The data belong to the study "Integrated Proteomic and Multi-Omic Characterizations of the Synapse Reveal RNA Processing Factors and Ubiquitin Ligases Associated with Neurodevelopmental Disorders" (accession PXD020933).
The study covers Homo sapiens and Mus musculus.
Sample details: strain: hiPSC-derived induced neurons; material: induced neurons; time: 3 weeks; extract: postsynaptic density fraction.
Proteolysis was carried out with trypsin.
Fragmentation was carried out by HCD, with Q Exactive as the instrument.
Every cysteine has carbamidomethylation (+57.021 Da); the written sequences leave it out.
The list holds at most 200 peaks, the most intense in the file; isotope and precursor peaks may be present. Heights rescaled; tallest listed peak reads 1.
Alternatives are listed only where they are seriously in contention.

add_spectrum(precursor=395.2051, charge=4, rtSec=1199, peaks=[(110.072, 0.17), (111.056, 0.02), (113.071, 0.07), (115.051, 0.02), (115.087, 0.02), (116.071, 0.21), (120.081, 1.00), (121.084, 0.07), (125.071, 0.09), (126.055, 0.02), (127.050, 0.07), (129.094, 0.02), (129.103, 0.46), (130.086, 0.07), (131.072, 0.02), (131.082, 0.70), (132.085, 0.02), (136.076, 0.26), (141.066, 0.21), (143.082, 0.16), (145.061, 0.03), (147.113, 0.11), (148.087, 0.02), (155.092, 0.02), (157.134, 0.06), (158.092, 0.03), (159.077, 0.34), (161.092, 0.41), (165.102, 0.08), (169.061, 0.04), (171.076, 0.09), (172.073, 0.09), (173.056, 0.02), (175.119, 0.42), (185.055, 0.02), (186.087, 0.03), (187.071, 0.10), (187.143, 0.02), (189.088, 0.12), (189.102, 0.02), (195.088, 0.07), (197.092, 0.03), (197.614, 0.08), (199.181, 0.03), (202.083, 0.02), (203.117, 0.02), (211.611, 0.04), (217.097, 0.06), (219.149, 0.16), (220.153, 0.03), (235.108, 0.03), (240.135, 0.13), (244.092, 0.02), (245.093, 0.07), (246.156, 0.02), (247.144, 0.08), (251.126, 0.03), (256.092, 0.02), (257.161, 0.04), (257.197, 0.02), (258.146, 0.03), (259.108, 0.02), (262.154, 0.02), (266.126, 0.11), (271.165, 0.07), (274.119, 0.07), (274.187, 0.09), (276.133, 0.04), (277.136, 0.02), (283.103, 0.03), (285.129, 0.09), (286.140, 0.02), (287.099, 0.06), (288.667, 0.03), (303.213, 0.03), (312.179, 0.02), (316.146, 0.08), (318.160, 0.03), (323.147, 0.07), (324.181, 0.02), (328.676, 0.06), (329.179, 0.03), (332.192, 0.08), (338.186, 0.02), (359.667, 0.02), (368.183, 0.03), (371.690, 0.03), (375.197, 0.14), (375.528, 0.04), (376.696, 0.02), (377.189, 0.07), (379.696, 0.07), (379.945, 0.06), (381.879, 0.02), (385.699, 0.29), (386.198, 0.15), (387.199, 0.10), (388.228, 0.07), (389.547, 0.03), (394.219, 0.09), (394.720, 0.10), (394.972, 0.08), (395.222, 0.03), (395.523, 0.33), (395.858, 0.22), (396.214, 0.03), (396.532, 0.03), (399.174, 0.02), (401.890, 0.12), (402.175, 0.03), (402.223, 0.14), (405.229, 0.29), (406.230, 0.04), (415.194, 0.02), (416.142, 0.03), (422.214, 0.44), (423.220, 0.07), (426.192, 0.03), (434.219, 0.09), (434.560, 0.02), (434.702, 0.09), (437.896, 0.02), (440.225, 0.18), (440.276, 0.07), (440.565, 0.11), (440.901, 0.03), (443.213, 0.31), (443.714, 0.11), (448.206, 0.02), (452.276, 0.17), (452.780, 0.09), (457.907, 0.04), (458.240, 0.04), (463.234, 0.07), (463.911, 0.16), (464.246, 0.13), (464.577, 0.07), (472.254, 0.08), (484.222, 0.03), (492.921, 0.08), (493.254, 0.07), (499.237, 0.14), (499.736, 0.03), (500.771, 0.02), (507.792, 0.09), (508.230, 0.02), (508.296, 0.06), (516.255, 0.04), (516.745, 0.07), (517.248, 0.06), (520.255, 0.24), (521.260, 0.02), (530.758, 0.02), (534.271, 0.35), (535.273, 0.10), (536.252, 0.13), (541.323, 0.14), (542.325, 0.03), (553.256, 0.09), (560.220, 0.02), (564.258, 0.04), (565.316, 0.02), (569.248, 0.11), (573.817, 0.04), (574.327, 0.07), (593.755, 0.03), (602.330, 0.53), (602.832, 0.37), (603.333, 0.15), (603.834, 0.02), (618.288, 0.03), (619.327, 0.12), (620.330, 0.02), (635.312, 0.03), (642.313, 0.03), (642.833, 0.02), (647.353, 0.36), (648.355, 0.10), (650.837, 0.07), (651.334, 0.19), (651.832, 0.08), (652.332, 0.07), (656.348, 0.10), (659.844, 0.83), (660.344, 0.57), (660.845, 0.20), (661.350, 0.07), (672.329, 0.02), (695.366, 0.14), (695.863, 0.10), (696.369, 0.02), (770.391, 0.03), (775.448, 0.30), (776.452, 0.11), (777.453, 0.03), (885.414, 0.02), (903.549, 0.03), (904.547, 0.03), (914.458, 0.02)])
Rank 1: TSADGNEKKIEMVR - 0.99
Molecular formula: C64H112N20O24S
Calculated mass: 1576.7879 Da
Precursor mass error: +2.1 ppm
Intensity explained: 40%
Bonds covered: 12 of 13
Organism: Homo sapiens
Annotation: 659.84 y11++; 660.34 y11++ M+1; 602.33 y10++; 175.12 y1+; 161.09 a2+; 602.83 y10++ M+1; 647.35 y5+; 534.27 y4+; 775.45 y6+; 405.23 y3+; 660.85 y11++ M+2; 651.33 y11-NH3++; 440.23 y11+++; 452.28 y7++; 463.91 y12+++; 603.33 y10++ M+2; 402.22 y10+++ M+1; 695.37 y12++; 464.25 y12+++ M+1; 189.09 b2+; 401.89 y10+++; 776.45 y6+ M+1; 648.36 y5+ M+1; 535.27 y4+ M+1; 695.86 y12++ M+1; 507.79 y8-H2O++; 452.78 y7++ M+1; 171.08 b2-H2O+; 274.19 y2+; 651.83 y11-NH3++ M+1; 492.92 y13+++; 661.35 y11++ M+3; 652.33 y11-NH3++ M+2; 464.58 y12+++ M+2; 388.23 y6++; 493.25 y13+++ M+1; 650.84 y11-H2O++; 508.30 y8-H2O++ M+1; 287.10 int DGN; 573.82 y9++; 257.16 y2-NH3+; 406.23 y3+ M+1; 516.26 y4-H2O+; 903.55 y7+; 402.18 b8++; 158.09 y1-NH3+; 904.55 y7+ M+1; 416.14 int DGNE; 777.45 y6+ M+2; 603.83 y10++ M+3; 324.18 y5++; 244.09 int ADG; 696.37 y12++ M+2; 203.12 y3++
Probably mixed in: VFQGNFDNDTHRK/4 at m/z 395.19, with 147.11 y1+; 247.14 b2+; 303.21 y2+; 440.28 y3+; 541.32 y4+; 656.35 y5+; 770.39 y6+; 885.41 y7+